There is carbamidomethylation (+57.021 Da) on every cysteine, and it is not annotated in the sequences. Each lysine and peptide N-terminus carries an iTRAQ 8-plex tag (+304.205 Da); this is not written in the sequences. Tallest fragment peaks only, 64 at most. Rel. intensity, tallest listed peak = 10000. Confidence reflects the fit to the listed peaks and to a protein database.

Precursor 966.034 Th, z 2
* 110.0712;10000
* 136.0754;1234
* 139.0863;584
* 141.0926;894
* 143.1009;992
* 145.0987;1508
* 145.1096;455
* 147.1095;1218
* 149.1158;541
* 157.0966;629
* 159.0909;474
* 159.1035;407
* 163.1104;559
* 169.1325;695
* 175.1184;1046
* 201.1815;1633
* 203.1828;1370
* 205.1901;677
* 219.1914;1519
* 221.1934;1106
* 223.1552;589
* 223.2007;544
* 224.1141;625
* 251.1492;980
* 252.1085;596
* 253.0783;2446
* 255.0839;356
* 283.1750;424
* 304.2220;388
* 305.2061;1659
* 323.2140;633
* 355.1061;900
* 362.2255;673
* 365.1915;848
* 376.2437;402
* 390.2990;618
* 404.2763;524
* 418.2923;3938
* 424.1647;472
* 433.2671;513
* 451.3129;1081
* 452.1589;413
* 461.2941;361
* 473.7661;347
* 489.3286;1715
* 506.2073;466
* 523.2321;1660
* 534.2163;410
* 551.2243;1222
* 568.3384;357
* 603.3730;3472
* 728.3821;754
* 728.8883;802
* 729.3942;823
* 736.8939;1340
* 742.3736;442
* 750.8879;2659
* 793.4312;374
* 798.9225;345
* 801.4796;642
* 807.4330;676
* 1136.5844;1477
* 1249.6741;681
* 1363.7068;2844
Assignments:
- 568.3384: y5
- 418.2923: b1 +L
- 489.3286: b2 +A
- 603.3730: b3 +N
- 801.4796: b5 +PT
- 1136.5844: b8 +YGD
- 1249.6741: b9 +L
- 1363.7068: b10 +N
- 750.8879: b11(2+) +H
- 807.4330: b12(2+) +L
- 742.3736: b11-NH3(2+)
- 798.9225: b12-NH3(2+)
- 390.2990: a1
- 223.1552: internal HL-CO
- 224.1141: internal NH-CO
- 251.1492: internal HL
- 252.1085: internal NH
- 365.1915: internal LNH
- 534.2163: internal PTYGD
- 110.0712: imm. H
- 136.0754: imm. Y
Peptide matches:
1. LANPTYGDLNHLVSL, 99%
Molecular formula: C80[13C]7H139N22[15N]O26
Monoisotopic mass: 1930.0467 Da
Matched intensity: 49%
Cleavages seen: 9 of 14
Neutral mass: 1930.053 Da
Residues whose order the peaks leave open: P4-T5, Y6-D8, V13-L15

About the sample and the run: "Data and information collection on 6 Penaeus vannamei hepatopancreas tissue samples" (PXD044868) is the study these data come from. The biological source of the sample is Penaeus vannamei. The sample: material: hepatopancreas; treatment: white spot syndrome virus infection; time: 12 h post infection. Proteins were digested with trypsin. Data acquired on Q Exactive HF.